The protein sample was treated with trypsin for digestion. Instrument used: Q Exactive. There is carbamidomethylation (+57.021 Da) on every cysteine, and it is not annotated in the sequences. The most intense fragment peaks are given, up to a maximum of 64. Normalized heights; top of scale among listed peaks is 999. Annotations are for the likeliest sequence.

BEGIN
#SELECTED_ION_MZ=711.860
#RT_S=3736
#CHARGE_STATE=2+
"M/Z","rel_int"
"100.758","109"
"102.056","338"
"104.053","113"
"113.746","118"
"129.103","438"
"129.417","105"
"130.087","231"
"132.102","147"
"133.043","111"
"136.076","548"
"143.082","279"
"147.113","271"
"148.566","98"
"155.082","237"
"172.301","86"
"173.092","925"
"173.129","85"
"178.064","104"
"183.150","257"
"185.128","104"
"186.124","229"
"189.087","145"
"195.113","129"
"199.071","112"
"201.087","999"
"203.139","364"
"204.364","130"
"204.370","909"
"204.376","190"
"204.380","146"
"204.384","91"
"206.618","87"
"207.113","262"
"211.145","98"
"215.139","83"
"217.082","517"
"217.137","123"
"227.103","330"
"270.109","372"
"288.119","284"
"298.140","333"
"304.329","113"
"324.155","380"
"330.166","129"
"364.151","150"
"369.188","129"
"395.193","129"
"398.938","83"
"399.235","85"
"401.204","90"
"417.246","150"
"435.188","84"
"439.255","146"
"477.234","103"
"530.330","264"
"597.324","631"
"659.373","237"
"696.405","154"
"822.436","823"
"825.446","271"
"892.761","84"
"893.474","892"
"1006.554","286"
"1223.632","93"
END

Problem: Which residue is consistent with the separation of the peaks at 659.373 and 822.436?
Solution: The two peaks differ by 163.063; this matches tyrosine (Y), residue mass 163.063.

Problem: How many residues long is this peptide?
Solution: It contains 13 residues.

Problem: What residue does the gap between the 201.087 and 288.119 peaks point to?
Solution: Observed difference: 87.032. Matching residue: serine (S). Residue mass: 87.032.

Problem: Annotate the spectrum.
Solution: 147.113 [y1], 417.246 [y4], 530.330 [y5], 659.373 [y6], 822.436 [y7], 893.474 [y8], 1006.554 [y9], 201.087 [b2], 288.119 [b3], 129.103 [y1-H2O], 130.087 [y1-NH3], 399.235 [y4-H2O], 270.109 [b3-H2O], 173.092 [a2], 330.166 [int. SEL], 364.151 [int. AYE], 401.204 [int. SELA], 477.234 [int. ELAY], 102.056 [Imm-E], 136.076 [Imm-Y]

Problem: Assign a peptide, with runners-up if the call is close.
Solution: AESELAYELQAAK
Posterior probability: 99%

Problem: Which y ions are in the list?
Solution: y1, y4, y5, y6, y7, y8 and y9.

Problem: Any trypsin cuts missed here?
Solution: No.

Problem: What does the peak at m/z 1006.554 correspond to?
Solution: What appears at m/z 1006.554 is y9, namely the last 9 residues (LAYELQAAK), charge 1+.